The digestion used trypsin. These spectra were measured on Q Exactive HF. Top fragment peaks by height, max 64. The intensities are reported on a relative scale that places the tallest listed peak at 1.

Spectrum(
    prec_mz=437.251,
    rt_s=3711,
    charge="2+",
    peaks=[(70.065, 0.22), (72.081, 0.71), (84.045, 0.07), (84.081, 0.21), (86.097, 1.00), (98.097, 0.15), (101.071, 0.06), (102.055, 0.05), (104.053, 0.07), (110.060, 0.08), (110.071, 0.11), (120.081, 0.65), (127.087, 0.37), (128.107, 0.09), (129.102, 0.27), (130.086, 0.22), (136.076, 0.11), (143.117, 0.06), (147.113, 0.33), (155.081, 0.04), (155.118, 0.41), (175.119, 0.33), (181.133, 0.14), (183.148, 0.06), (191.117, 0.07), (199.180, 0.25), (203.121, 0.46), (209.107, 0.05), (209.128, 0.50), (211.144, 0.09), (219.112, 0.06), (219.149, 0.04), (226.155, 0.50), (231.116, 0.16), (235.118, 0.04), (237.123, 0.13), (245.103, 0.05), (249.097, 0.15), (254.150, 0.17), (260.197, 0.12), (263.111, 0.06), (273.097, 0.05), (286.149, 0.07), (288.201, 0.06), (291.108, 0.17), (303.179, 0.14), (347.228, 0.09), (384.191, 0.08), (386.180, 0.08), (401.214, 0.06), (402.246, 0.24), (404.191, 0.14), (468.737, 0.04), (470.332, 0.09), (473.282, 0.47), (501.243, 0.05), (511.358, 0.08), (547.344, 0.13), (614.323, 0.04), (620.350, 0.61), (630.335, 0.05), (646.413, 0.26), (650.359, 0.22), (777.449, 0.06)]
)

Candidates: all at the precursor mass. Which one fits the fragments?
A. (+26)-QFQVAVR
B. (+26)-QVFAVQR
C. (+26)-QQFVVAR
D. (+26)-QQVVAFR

B, which is (+26)-QVFAVQR.

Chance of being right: 0.85
Ions assigned: y1 at 175.119 | y2 at 303.179 | y3 at 402.246 | y4 at 473.282 | y5 at 620.350 | b1 at 155.081 | b2 at 254.150 | b3 at 401.214 | y2-NH3 at 286.149 | b2-NH3 at 237.123 | b3-NH3 at 384.191 | a1 at 127.087 | a2 at 226.155 | V immonium at 72.081 | Q-NH3 immonium at 84.045 | Q immonium at 101.071 | F immonium at 120.081